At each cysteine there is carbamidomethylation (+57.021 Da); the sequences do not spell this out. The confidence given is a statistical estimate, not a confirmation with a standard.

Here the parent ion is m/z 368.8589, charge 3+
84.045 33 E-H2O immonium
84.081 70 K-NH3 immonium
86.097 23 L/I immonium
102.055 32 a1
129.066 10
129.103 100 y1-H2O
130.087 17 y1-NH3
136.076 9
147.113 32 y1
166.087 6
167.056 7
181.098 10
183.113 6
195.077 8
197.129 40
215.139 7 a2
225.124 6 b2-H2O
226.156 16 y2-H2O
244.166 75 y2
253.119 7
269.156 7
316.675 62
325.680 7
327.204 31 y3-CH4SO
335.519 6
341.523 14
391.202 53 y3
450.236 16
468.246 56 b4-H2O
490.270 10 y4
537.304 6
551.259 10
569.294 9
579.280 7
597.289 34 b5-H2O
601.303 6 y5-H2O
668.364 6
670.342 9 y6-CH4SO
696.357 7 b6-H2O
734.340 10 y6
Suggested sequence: EIKDEVM[+15.9949]PK
Reliability: 0.99
Modifications: oxidation on M7 | Matched intensity: 71% | Bond coverage: 5 of 8 | Measured neutral mass: 1103.555 Da

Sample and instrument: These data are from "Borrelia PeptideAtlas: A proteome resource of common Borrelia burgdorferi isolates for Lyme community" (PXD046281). The origin of the sample is Borreliella burgdorferi. Sample conditions: run type: fraction series; strain: B31-5A4; extract: total proteome, high pH reversed-phase fractionation; fraction: fraction 9.